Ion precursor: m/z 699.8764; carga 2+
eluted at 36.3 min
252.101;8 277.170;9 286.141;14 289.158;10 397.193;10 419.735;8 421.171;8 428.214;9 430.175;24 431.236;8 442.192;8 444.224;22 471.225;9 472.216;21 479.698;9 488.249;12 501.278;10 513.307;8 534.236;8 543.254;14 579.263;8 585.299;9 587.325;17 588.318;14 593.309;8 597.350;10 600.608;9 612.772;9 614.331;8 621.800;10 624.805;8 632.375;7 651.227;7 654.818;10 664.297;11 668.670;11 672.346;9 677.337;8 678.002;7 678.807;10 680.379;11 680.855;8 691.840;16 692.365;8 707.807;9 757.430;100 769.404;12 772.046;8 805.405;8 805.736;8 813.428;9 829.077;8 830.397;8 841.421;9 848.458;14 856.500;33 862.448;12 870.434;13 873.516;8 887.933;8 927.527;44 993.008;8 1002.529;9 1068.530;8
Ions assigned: y4 at 488.249; y5 at 587.325; y7 at 757.430; y8 at 856.500; y9 at 927.527; b3 at 286.141; b4 at 472.216; b5 at 543.254; y4-NH3 at 471.225; a4 at 444.224
Likeliest peptide: IDGWAVGIVANQR
How sure: 99%
Modifications: none; Formula: C62H99N19O18; Calculated mass: 1397.7415 Da; Precursor mass error: -2.4 ppm; Intensity explained: 36%; Backbone bonds with an ion: 6 of 12; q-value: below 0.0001; Observed mass: 1397.738 Da

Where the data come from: The sample material stems from Flavobacterium sp. F52. Recorded for this sample: strain: DSM2064 (UW101); material: whole cells; medium: minimal A medium with xyloglucan. Proteins were subjected to digestion with trypsin. The measurements were made on Orbitrap Fusion.